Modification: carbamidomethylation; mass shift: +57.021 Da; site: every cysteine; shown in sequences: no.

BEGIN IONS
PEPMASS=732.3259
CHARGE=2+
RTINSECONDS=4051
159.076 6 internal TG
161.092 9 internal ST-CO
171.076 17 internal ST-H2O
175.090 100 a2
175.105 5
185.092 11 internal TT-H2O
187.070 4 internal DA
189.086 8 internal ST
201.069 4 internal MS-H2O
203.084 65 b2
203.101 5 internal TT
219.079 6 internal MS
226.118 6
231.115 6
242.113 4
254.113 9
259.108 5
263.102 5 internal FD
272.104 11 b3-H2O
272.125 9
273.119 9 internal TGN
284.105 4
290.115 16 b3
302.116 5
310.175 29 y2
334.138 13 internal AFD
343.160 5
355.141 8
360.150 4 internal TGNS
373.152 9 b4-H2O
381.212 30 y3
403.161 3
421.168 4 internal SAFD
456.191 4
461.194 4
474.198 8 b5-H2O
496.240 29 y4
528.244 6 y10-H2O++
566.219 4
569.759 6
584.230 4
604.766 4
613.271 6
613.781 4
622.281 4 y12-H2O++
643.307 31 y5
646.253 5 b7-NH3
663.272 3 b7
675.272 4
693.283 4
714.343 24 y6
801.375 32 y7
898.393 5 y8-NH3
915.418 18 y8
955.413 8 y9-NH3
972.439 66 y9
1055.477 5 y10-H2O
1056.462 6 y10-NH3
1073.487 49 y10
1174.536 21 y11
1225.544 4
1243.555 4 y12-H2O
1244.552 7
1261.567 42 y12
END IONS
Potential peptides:
* AMSTTGNSAFDAYK: secure
Molecular formula: C62H94N16O23S
Explained intensity: 86%
Bonds covered: 11 of 13
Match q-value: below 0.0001
Measured neutral mass: 1462.637 Da
Residues whose order the peaks leave open: A1-M2, Y13-K14

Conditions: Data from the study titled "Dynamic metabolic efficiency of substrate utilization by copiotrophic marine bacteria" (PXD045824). The study covers Alteromonas macleodii and Ruegeria pomeroyi DSS-3. The sample: strain: DSS-3; material: cells; medium: acetate. Digestion of the proteins employed trypsin. MS/MS acquired on Orbitrap Fusion.